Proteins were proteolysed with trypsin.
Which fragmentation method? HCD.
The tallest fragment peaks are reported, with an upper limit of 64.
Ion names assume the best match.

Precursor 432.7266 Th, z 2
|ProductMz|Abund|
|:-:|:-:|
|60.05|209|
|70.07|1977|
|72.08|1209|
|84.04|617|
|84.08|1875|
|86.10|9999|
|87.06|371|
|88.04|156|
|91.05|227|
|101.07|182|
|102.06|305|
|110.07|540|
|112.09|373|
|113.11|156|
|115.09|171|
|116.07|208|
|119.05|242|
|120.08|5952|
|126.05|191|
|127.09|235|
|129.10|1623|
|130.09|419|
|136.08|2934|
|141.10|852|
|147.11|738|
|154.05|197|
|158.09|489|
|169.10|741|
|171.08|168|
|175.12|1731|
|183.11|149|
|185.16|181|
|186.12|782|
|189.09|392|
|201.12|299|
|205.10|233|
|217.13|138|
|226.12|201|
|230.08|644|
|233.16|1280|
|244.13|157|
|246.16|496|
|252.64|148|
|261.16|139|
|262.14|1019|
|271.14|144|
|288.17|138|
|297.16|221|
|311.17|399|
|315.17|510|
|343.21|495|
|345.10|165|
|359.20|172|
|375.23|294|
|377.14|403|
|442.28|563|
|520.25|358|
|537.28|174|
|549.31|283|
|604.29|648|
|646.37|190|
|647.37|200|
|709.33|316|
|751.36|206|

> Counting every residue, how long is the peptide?
It contains 8 residues.

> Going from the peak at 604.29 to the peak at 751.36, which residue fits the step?
Peak-to-peak difference 147.07; matches phenylalanine (F), residue mass 147.07.

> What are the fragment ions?
mz,ion
84.08,Imm-K-NH3
86.10,Imm-L/I
88.04,Imm-D
120.08,Imm-F
129.10,y1-H2O
130.09,y1-NH3
147.11,y1
205.10,int FG
230.08,int GGD
233.16,a2
244.13,y2-H2O
261.16,b2
262.14,y2
375.23,y3
377.14,int FGGD
604.29,y6
751.36,y7

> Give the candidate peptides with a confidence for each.
1) LFGGDIDK, probability 90%
2) IFGGDIDK, probability 5%
These differ only by I and L, which have the same mass.

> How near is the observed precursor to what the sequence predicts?
The calculated m/z equals 432.7267; accordingly, the error equals -0.3 ppm.

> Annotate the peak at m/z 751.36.
m/z 751.36 corresponds to y7, i.e. the last 7 residues (FGGDIDK), charge 1+.

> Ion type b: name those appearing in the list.
b2.

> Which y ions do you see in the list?
y1, y2, y3, y6 and y7.